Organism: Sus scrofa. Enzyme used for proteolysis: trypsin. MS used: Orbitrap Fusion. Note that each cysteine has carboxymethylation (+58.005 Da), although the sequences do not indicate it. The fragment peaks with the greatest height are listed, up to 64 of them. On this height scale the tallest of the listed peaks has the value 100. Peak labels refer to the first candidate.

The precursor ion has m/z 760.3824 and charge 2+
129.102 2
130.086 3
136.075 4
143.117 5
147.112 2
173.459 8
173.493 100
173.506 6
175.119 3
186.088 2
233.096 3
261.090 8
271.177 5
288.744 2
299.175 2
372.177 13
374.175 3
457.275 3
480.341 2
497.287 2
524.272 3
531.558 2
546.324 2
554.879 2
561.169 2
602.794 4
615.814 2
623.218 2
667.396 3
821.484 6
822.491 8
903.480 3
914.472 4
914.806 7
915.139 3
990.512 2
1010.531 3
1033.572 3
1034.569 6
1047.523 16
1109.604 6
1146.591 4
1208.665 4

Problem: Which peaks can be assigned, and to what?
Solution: 147.112 -> y1 +K, 546.324 -> y6, 903.480 -> y9 +GNW, 990.512 -> y10 +S, 1047.523 -> y11 +G, 524.272 -> y11^2+, 1146.591 -> y12 +V, 261.090 -> b2 +VC, 374.175 -> b3 +I, 129.102 -> y1-18, 130.086 -> y1-17, 233.096 -> a2

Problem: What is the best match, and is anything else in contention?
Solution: {"VCIVGSGNWGSAIAK": "99%"}

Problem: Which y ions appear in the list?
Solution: y1, y6, y9, y10, y11 and y12.

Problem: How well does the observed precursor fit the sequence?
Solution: Referenced to the computed m/z of 760.3823, the error is +0.1 ppm.

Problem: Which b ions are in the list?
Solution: b2 and b3.

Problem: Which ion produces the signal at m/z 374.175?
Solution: That's b3 at m/z 374.175, in other words the first 3 residues (VCI), charge 1+.